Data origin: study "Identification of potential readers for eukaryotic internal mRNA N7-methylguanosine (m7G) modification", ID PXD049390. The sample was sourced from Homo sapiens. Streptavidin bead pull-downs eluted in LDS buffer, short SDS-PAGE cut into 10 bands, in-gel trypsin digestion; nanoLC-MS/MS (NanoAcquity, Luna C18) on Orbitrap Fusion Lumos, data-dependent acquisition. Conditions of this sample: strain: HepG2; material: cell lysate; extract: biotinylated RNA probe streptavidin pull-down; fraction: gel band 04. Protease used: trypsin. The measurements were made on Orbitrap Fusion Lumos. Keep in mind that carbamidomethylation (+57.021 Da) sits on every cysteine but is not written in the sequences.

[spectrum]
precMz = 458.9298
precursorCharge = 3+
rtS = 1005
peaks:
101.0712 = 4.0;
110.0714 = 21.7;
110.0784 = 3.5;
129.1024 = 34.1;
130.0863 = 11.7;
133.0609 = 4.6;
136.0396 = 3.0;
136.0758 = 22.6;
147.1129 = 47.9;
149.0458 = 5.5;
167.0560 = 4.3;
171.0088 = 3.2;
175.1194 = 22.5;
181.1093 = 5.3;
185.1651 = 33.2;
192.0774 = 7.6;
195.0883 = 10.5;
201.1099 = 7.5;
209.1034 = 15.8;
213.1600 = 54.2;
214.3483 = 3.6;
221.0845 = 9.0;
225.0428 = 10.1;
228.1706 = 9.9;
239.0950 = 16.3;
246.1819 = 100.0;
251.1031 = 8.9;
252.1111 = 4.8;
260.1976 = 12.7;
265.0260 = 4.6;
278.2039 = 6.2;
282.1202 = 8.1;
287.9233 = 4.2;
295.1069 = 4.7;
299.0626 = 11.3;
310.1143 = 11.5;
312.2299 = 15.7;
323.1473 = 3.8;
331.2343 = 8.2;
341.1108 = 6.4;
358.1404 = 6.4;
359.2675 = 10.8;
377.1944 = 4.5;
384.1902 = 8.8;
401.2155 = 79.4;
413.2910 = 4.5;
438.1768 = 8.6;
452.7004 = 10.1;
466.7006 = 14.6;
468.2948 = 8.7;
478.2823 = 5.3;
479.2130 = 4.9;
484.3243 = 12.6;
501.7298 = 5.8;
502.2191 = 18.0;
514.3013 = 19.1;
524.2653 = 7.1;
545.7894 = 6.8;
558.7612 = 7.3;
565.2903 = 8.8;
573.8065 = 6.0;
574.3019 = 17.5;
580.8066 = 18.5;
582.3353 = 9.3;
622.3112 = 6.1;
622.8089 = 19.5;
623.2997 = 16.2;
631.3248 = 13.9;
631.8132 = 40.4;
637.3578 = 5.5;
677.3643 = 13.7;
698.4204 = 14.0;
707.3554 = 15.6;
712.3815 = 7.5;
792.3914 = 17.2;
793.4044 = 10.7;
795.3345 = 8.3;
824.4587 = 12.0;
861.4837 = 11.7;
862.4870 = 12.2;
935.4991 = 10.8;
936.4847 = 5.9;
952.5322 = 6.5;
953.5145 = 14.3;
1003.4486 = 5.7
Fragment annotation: 129.1024 b2^2+; 136.0758 immonium Y; 175.1194 y1; 201.1099 y3^2+; 384.1902 y3-17; 401.2155 y3; 413.2910 b4; 484.3243 b5; 514.3013 y4; 677.3643 y5; 698.4204 b7; 792.3914 y6; 861.4837 b8; 862.4870 b8 13C
Candidate peptides:
- KKGVAVDYLPER (confidence 99%)
Modified residues: none
Elemental formula: C62H103N17O18
Calculated mass: 1373.7667 Da
Precursor mass error: +0.6 ppm
Explained intensity: 24%
Bonds covered: 8 of 11
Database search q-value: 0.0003
From protein: Prolyl 4-hydroxylase subunit alpha-1 (P4HA1, P13674)
Protein positions: 275-286